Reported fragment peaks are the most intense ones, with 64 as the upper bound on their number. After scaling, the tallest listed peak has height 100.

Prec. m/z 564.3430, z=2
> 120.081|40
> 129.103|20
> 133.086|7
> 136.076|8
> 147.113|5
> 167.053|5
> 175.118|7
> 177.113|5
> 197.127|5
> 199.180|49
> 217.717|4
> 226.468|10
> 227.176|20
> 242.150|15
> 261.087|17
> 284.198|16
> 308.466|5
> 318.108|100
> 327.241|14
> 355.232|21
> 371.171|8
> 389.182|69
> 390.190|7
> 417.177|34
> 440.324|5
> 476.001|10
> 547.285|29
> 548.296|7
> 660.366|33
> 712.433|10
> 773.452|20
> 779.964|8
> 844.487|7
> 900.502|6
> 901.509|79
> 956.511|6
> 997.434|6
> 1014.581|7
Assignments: {"175.118": "y1", "547.285": "y5", "660.366": "y6", "773.452": "y7", "844.487": "y8", "901.509": "y9", "1014.581": "y10", "227.176": "b2", "284.198": "b3", "355.232": "b4", "199.180": "a2", "327.241": "a4", "242.150": "internal LGA"}
Rank 1: LLGAILGDTVR
How sure: 99%
Mods: none
Molecular formula: C50H90N14O15
Theoretical neutral mass: 1126.6710 Da
Mass error: +0.4 ppm
Cleavages seen: 7 of 10
Measured neutral mass: 1126.671 Da
Order not fixed by the main ion series: G7-V10

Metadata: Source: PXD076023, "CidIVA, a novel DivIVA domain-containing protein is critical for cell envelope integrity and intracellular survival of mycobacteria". Experimental condition: organism: Mycobacterium smegmatis; material: cell lysate immunoprecipitate; treatment: anti-FLAG pull-down; time: 12 h growth. The proteins were cleaved with trypsin. Note that the data were acquired on orbitrap with HCD fragmentation.